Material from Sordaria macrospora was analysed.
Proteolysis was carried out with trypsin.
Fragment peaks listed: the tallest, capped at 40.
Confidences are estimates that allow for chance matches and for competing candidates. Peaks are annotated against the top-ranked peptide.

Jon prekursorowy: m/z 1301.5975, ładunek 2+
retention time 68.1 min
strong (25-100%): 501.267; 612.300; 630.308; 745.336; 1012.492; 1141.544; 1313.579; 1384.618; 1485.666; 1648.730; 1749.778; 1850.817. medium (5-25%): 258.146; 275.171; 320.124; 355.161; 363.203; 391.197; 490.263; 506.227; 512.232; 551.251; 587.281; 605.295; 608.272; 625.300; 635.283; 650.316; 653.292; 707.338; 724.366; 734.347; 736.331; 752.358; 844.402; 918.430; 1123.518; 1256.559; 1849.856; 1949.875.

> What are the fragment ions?
- y2-NH3, 258.146
- y2, 275.171
- b3, 320.124
- PEQ internal, 355.161
- GLGY internal, 391.197
- y4, 501.267
- PAVDE internal, 512.232
- y5-H2O, 612.300
- a6, 625.300
- y5, 630.308
- b6-H2O, 635.283
- b6, 653.292
- a7, 724.366
- b7-H2O, 734.347
- y6, 745.336
- b7, 752.358
- y7, 844.402
- y9, 1012.492
- y10-H2O, 1123.518
- y10, 1141.544
- y11, 1256.559
- y12, 1313.579
- y13, 1384.618
- y14, 1485.666
- y15, 1648.730
- y16, 1749.778
- y17, 1850.817
- y18, 1949.875

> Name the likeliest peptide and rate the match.
#1 FDGLGYVTTYTAGDEPAVDEPEQK	near certain

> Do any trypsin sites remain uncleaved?
No.